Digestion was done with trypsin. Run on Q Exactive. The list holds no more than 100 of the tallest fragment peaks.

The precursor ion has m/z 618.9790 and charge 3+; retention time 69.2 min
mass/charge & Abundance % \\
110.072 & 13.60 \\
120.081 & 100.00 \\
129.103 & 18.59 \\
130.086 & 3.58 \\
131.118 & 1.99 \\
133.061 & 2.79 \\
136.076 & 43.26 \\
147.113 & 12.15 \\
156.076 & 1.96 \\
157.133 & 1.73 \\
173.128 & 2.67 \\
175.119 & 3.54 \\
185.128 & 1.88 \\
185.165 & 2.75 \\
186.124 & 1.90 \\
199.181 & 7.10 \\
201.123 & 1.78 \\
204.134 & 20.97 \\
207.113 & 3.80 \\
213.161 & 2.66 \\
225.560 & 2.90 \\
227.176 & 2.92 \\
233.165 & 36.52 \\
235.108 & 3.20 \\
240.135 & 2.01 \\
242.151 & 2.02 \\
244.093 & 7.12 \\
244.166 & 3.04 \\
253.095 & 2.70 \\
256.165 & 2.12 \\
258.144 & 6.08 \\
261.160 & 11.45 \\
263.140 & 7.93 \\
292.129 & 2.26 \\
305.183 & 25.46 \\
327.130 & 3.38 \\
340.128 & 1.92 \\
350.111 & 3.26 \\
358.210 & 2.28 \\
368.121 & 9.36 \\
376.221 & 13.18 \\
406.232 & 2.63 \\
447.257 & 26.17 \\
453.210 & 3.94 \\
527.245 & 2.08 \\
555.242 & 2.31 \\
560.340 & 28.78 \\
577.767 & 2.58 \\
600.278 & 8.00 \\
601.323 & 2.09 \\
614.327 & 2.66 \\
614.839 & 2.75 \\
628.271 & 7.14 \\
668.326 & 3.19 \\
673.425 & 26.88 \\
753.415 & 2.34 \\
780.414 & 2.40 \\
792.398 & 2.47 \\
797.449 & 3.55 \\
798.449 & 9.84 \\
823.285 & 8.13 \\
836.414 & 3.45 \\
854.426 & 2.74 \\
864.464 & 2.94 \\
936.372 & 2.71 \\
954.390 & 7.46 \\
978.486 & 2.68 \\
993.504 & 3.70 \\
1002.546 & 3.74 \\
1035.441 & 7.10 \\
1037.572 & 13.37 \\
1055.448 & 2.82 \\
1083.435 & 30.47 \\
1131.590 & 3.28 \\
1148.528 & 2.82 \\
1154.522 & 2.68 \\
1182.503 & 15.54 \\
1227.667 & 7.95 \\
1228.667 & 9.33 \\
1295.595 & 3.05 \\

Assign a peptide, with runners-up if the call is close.
FLDDHPGGDEVLLAATGK, 99%

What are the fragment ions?
110.072 [immonium H] | 120.081 [immonium F] | 129.103 [y1-H2O] | 130.086 [y1-NH3] | 147.113 [y1] | 157.133 [int LA-CO] | 185.128 [int LA] | 185.165 [int VL-CO] | 186.124 [y2-H2O] | 199.181 [int LL-CO] | 204.134 [y2] | 213.161 [int VL] | 227.176 [int LL] | 233.165 [a2] | 253.095 [int DH] | 256.165 [int LAA] | 261.160 [b2] | 305.183 [y3] | 327.130 [int PGGD] | 358.210 [y4-H2O] | 368.121 [int DDH] | 376.221 [y4] | 447.257 [y5] | 555.242 [int PGGDEV] | 560.340 [y6] | 600.278 [a5] | 614.327 [y13(2+)] | 628.271 [b5] | 673.425 [y7] | 854.426 [y17(2+)] | 936.372 [b9-H2O] | 954.390 [b9] | 1055.448 [a10] | 1083.435 [b10] | 1182.503 [b11] | 1227.667 [y13] | 1228.667 [y13+i] | 1295.595 [b12]

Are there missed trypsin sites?
No site was missed.